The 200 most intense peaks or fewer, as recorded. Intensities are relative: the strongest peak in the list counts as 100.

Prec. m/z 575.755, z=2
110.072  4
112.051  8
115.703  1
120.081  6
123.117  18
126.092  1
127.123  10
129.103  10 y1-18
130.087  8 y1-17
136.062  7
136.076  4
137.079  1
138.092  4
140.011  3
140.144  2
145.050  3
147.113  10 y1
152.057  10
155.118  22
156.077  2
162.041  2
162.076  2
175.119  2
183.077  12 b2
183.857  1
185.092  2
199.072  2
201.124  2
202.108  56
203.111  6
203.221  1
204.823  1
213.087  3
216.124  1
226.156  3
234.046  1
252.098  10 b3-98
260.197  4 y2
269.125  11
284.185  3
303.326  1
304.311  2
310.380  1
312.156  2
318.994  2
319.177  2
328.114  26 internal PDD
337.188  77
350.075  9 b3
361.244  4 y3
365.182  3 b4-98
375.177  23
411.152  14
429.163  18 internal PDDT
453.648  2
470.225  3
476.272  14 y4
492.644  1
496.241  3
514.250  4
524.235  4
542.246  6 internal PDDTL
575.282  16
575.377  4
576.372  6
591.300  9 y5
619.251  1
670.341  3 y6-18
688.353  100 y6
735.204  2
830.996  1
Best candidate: [Gln->pyro-Glu]-QAS[Phospho]IPDDTLK
Confidence: 0.99
Modified residues: cyclisation to pyroglutamate on the N-terminus and phosphorylation on S3 | Explained intensity: 40% | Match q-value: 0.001 | Taxon: Exaiptasia diaphana | Neutral mass: 1149.495 Da

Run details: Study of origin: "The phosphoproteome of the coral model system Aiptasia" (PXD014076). The sample was obtained from Exaiptasia diaphana. The sample: material: whole anemones; extract: TiO2 phosphopeptide enrichment after high pH fractionation. The digest was prepared with trypsin. The software merged each recognised isotope cluster into one peak at charge 1.